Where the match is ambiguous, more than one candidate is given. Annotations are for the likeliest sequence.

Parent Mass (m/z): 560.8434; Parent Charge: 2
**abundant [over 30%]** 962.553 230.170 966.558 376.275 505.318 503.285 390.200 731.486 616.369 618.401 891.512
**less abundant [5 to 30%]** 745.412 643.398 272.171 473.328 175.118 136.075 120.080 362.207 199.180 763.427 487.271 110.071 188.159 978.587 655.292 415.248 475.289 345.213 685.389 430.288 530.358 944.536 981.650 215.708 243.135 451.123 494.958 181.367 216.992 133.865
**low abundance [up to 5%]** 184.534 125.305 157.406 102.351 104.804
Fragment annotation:
y(1) +K[+229.1629]: 376.275
y(2) +E: 505.318
y(3) +L: 618.401
y(4) +L: 731.486
b(3) +LFE: 390.200
b(4) +L: 503.285
b(5) +L: 616.369
b(6) +E: 745.412
a(3): 362.207
a(4): 475.289
F immonium: 120.080
cleaved tag: 230.170
Possible sequences:
#1 LFELLEK[+229.1629] 90%
Modifications: a TMT 6/10/11-plex tag on K7; Molecular formula: C51[13C]4H90N9[15N]O14; Intensity explained: 46%; Cleavages seen: 4 of 6; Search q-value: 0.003; Observed mass: 1119.672 Da; Residues the ladder does not order: L1-E3

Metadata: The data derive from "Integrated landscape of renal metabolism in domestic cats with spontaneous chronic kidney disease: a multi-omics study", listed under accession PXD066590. The sample analysed here came from Felis catus. Sample details: material: kidney medulla. Proteolysis was carried out with trypsin. These spectra were measured on Orbitrap Fusion Lumos.